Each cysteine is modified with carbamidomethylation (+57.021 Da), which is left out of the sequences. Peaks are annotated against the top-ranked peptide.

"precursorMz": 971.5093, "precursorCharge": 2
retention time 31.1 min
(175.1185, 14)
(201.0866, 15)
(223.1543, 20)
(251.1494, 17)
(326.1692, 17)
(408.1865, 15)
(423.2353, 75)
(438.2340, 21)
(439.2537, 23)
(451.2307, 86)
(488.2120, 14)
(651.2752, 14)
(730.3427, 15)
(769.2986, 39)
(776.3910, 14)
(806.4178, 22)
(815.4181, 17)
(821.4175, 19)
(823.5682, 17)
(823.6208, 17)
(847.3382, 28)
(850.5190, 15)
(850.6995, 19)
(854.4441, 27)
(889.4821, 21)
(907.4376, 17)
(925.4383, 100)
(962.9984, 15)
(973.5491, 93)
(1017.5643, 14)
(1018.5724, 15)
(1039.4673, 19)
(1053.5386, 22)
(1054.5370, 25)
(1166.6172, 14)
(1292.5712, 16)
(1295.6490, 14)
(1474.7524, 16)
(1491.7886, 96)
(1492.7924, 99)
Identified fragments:
m/z 438.2340: y3
m/z 925.4383: y7
m/z 1053.5386: y8
m/z 1166.6172: y9
m/z 1295.6490: y10
m/z 1491.7886: y12
m/z 201.0866: b2
m/z 451.2307: b4
m/z 776.3910: b7
m/z 889.4821: b8
m/z 1017.5643: b9
m/z 907.4376: y7-H2O
m/z 1474.7524: y12-NH3
m/z 806.4178: y13-NH3(2+)
m/z 423.2353: a4
m/z 962.9984: precursor-NH3(2+)
m/z 223.1543: internal LH-CO
m/z 251.1494: internal LH
m/z 326.1692: internal PVE
m/z 439.2537: internal PVEL
m/z 488.2120: internal PFQD
m/z 651.2752: internal PFQDY
m/z 1018.5724: b9+i
m/z 1054.5370: y8+i
m/z 1492.7924: y12+i
Interpretation: AELHPVELKPFQDYQK
ID confidence: 0.90
Modified residues: none | Calculated mass: 1940.9996 Da | Mass error: +2.3 ppm | Share of listed intensity explained: 68% | Bonds covered: 7 of 15 | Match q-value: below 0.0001 | Taxon: Homo sapiens | Neutral mass: 1941.004 Da

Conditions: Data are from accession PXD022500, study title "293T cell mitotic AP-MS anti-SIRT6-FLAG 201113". Species: Homo sapiens. Sample conditions: strain: HEK293T; material: cells; treatment: paclitaxel (mitotic arrest); time: mitosis; medium: DMEM with 10% fetal bovine serum; extract: anti-FLAG immunoprecipitation, in-gel digest. Proteolytic enzyme: trypsin. MS instrument: Q Exactive HF | fragmentation: HCD.